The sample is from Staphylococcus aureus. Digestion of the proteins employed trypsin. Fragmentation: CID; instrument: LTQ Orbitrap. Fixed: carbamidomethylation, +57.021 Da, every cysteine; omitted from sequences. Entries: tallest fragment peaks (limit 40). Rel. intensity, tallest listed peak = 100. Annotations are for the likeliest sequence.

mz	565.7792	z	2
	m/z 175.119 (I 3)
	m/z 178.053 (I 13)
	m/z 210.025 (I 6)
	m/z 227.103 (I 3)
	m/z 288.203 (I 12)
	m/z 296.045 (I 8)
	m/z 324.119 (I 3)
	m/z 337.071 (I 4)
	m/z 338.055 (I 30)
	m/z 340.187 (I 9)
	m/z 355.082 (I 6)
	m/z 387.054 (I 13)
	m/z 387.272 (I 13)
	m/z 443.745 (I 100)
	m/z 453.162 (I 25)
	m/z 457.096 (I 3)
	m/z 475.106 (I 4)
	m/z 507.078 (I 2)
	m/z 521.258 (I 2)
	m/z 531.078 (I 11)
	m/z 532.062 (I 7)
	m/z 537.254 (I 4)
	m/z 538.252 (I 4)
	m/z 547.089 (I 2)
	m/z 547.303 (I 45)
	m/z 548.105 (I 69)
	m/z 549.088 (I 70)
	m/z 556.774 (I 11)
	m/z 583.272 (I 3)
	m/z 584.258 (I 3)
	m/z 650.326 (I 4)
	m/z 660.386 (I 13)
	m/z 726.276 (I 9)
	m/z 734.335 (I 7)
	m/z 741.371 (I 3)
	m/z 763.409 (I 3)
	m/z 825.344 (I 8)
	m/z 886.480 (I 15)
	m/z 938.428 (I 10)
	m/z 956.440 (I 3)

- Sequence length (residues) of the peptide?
  A total of 9 residues.

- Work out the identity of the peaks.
  y1 +R (175.119), y2 +L (288.203), y3 +V (387.272), y4 +C (547.303), y5 +L (660.386), y7 +PE (886.480), y7^2 (443.745), b5 (584.258), b8 +CVL (956.440), b3-18 (324.119), b4-18 (453.162), b6-18 (726.276), b7-18 (825.344), b8-18 (938.428), parent-18^2 (556.774), internal-PE (227.103), internal-PEL (340.187)

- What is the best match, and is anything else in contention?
  EDPELCVLR (0.99)

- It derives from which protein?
  General stress protein (ydaG, A0A0D1JS50), residues 110 to 118 (other genes whose proteins hold it: 4).

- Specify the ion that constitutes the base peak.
  The annotation at m/z 443.745 is y7^2, which stands for the last 7 residues (PELCVLR), charge 2+.

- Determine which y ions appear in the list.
  y1, y2, y3, y4, y5 and y7.

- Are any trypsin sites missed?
  None were missed.